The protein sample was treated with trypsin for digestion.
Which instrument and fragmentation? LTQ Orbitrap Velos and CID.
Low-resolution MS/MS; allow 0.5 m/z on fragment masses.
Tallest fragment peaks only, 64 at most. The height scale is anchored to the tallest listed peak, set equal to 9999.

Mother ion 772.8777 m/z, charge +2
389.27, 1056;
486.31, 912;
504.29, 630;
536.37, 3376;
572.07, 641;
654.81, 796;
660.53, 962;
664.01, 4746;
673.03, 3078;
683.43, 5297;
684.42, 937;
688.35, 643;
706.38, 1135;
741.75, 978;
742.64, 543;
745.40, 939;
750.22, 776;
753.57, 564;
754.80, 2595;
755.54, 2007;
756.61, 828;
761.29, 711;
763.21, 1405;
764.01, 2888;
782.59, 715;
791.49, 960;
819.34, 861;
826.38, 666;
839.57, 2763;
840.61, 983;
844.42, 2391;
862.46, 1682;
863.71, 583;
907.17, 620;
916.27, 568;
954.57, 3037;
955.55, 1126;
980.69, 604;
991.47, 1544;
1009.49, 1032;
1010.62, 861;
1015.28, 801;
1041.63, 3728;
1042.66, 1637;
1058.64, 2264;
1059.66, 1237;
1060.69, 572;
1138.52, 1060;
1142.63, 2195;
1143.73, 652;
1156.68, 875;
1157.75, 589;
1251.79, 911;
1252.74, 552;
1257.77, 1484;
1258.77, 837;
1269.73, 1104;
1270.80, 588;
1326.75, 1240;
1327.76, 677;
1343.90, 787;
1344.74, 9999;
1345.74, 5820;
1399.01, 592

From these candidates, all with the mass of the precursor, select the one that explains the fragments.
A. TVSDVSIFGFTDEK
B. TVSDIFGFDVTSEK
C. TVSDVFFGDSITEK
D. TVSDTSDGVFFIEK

TVSDTSDGVFFIEK, listed as D.

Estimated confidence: 99%
Annotation: {"y3": 389.27, "b5-H2O": 486.31, "b5": 504.29, "y4": 536.37, "y10^2": 572.07, "y12-H2O^2": 664.01, "y12^2": 673.03, "y5": 683.43, "y5+i": 684.42, "b7-H2O": 688.35, "b7": 706.38, "b8-H2O": 745.40, "precursor-H2O^2": 764.01, "y6": 782.59, "y7": 839.57, "y7+i": 840.61, "b9-H2O": 844.42, "b9": 862.46, "y8": 954.57, "y8+i": 955.55, "b10-H2O": 991.47, "b10": 1009.49, "y9": 1041.63, "y9+i": 1042.66, "b11-H2O": 1138.52, "y10": 1142.63, "y10+i": 1143.73, "b11": 1156.68, "b11+i": 1157.75, "y11": 1257.77, "y11+i": 1258.77, "b12": 1269.73, "b12+i": 1270.80, "y12-H2O": 1326.75, "y12": 1344.74, "y12+i": 1345.74}